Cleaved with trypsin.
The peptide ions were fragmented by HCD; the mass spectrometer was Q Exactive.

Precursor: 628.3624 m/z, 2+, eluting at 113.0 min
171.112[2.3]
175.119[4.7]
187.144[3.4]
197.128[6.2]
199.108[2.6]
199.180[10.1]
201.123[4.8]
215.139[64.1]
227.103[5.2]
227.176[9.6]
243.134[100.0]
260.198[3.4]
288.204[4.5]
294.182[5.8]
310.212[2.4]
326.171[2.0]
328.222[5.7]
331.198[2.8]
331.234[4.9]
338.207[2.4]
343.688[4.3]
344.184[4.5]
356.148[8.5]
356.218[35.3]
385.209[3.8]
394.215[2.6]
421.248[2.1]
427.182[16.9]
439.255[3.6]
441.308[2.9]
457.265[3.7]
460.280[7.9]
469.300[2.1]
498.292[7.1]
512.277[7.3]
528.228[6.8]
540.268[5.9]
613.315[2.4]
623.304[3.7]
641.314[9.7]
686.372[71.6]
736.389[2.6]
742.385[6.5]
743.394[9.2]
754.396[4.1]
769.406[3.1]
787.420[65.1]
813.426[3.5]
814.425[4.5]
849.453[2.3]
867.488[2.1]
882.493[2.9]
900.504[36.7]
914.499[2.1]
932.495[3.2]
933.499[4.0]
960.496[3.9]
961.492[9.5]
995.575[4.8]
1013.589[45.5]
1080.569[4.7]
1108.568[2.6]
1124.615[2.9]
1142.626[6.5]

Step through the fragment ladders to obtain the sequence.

Neutral mass 1254.710 Da (precursor m/z 628.3624, 2+).

The y series is read from the C-terminus and starts from water plus a proton (19.018):
y2 260.198: +241.180 = possibly K + L/I (order not shown)
y3 331.234: +71.036 = A
y4 460.280: +129.046 = E
y6 686.372: +226.092 = possibly E + P (order not shown)
y7 787.420: +101.048 = T
y8 900.504: +113.084 = L/I
y9 1013.589: +113.085 = L/I
y10 1142.626: +129.037 = E
MH+ exceeds the last y ion by 113.09, corresponding to L/I

b series, N-terminal residue first, counted from a proton (1.007):
b2 243.134: +242.127 = possibly E + L/I, or K + N (order not shown)
b3 356.218: +113.084 = L/I
b4 469.300: +113.082 = L/I

Putting the steps together: LELLT[226.092 Da]EA[241.180 Da]. This is not a full sequence. Read L as L or I.

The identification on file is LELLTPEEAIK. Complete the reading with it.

Gap 226.092 -> PE (226.095)
Gap 241.180 -> IK (241.179)
Whole peptide: calculated 1254.707 Da, measured 1254.710.

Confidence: confident
Peaks accounted for:
* 243.134 = b2
* 686.372 = y6
* 787.420 = y7
* 215.139 = a2
* 1013.589 = y9
* 900.504 = y8
* 356.218 = b3
* 427.182 = int(PEEA)
* 199.180 = int(LL-CO)
* 227.176 = int(LL)
* 356.148 = int(PEE)
* 460.280 = y4
* 498.292 = y9-H2O^2+
* 1142.626 = y10
* 540.268 = int(PEEAI)
* 328.222 = a3
* 227.103 = int(PE)
* 331.234 = y3
* 995.575 = y9-H2O
* 343.688 = y6^2+
* 385.209 = y7-H2O^2+
* 457.265 = int(ELLT)
* 260.198 = y2
* 769.406 = y7-H2O
* 441.308 = a4
* 882.493 = y8-H2O
* 1124.615 = y10-H2O
* 199.108 = int(TP)
* 394.215 = y7^2+
* 338.207 = b3-H2O
* 171.112 = int(TP-CO)
* 469.300 = b4